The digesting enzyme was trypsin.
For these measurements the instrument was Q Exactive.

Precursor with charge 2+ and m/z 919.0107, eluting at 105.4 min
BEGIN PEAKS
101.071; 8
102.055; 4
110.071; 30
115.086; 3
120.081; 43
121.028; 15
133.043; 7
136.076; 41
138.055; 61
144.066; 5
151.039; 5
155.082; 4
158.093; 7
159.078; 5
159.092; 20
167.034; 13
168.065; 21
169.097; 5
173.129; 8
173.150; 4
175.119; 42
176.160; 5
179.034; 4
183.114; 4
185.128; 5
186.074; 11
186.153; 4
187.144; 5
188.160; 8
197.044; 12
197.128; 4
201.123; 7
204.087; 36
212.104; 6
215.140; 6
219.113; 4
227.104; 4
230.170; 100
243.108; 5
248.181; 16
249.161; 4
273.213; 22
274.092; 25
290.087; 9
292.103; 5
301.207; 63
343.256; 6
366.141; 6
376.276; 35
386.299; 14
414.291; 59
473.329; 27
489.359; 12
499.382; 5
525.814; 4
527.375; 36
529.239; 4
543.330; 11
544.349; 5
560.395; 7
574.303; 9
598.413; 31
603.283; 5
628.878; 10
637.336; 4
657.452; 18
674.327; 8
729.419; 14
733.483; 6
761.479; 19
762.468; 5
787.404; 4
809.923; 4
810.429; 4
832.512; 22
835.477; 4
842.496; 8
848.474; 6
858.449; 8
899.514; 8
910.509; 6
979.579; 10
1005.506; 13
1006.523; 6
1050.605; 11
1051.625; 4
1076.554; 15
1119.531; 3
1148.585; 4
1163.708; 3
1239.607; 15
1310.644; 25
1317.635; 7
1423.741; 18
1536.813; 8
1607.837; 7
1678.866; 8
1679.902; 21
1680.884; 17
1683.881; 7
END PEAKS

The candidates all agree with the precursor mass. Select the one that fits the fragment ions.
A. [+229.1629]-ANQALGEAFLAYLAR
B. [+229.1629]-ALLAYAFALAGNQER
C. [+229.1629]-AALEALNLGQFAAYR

B ([+229.1629]-ALLAYAFALAGNQER). The matched b and y ions number 3 for A, 20 for B and 3 for C.

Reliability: 99%
Fragment assignments: {"y1": 175.119, "y5": 603.283, "y6": 674.327, "y7": 787.404, "y8": 858.449, "y9": 1005.506, "y10": 1076.554, "y11": 1239.607, "y12": 1310.644, "y13": 1423.741, "y14": 1536.813, "b1": 301.207, "b2": 414.291, "b3": 527.375, "b4": 598.413, "b5": 761.479, "b6": 832.512, "b7": 979.579, "b8": 1050.605, "b9": 1163.708, "y1-NH3": 158.093, "y4-NH3": 529.239, "a1": 273.213, "a2": 386.299, "a3": 499.382, "a5": 733.483, "p-NH3^2": 910.509, "LA internal": 185.128, "AF internal": 219.113, "NQ internal": 243.108, "immonium Q": 101.071, "immonium E": 102.055, "immonium F": 120.081, "immonium Y": 136.076, "tag ion": 230.170}